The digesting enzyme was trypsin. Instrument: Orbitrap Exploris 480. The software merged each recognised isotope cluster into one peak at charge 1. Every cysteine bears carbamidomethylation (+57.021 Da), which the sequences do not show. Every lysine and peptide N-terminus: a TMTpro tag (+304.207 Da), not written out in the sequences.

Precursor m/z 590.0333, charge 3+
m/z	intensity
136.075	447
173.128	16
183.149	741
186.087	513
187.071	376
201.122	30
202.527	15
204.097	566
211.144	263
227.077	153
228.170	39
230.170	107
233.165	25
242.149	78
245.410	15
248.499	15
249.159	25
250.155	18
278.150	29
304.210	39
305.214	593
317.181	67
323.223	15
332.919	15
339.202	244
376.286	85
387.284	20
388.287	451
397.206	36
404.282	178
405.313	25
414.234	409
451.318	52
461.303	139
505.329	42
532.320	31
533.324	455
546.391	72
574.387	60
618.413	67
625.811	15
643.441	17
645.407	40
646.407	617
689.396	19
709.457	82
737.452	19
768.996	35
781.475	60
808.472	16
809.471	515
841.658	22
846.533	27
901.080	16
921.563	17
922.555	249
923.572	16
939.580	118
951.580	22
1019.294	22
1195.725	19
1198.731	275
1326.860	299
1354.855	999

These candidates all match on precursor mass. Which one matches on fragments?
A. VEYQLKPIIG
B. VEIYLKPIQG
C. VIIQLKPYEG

The answer is B.

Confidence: confident, 99%
Matched peaks:
  136.075 immonium Y
  183.149 internal PI-28
  186.087 y2-18
  187.071 y2-17
  204.097 y2
  211.144 internal PI
  242.149 internal IQ
  305.214 whole tag
  317.181 y3
  339.202 internal PIQ
  376.286 a1
  397.206 y4-17
  404.282 b1
  414.234 y4
  505.329 a2
  533.324 b2
  546.391 internal LK
  618.413 a3
  643.441 internal LKP
  646.407 b3
  709.457 internal YLK
  781.475 a4
  809.471 b4
  846.533 y5
  922.555 b5
  1326.860 a6
  1354.855 b6